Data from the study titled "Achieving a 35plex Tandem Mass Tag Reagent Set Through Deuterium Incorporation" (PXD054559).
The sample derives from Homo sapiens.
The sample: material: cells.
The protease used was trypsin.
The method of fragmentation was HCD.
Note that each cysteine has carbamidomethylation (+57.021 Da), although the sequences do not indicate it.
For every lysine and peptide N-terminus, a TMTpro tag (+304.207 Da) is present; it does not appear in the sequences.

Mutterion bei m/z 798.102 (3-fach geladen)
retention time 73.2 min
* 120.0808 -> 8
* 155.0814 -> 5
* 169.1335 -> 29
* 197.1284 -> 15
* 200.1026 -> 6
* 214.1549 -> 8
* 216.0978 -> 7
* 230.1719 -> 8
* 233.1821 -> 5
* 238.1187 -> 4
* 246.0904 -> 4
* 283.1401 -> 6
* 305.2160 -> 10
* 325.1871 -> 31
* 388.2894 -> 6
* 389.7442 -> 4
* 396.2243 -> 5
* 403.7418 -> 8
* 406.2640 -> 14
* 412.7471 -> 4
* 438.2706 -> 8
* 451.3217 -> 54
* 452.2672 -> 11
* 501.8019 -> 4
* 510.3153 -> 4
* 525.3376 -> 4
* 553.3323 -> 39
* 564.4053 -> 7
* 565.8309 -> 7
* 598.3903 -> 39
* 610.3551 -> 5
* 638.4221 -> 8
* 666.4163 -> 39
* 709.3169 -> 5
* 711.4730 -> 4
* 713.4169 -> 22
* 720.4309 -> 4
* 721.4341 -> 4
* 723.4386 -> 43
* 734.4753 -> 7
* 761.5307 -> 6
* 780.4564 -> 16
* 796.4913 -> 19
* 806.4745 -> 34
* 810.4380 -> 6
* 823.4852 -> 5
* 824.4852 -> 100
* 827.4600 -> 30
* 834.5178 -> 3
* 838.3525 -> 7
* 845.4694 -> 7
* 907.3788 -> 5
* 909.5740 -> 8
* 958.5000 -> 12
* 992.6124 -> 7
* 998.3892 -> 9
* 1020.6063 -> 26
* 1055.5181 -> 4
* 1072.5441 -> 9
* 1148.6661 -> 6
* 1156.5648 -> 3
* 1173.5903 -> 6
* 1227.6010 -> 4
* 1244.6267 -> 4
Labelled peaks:
y(1): 451.3217
y(2): 598.3903
y(3): 713.4169
y(4): 827.4600
y(5): 958.5000
y(6): 1072.5441
y(7): 1173.5903
y(8): 1244.6267
b(1): 406.2640
b(2): 553.3323
b(3): 666.4163
b(4): 723.4386
b(5): 824.4852
b(7): 1020.6063
b(8): 1148.6661
y(4)-NH3: 810.4380
y(6)-NH3: 1055.5181
y(7)-NH3: 1156.5648
y(8)-NH3: 1227.6010
b(5)-H2O: 806.4745
a(2): 525.3376
a(3): 638.4221
a(5): 796.4913
a(7): 992.6124
internal PV-CO: 169.1335
internal PV: 197.1284
internal QA: 200.1026
internal TN: 216.0978
internal NM: 246.0904
internal PVQ: 325.1871
internal PVQA: 396.2243
imm(F): 120.0808
intact tag: 305.2160
Proposed peptide: TFIGTPVQATNMNDFK (confident, 99%)
Modified residues: only the fixed ones | Theoretical neutral mass: 2391.2754 Da | Explained intensity: 77% | Cleavages seen: 14 of 15 | Measured neutral mass: 2391.284 Da | Order not fixed by the main ion series: P6-V7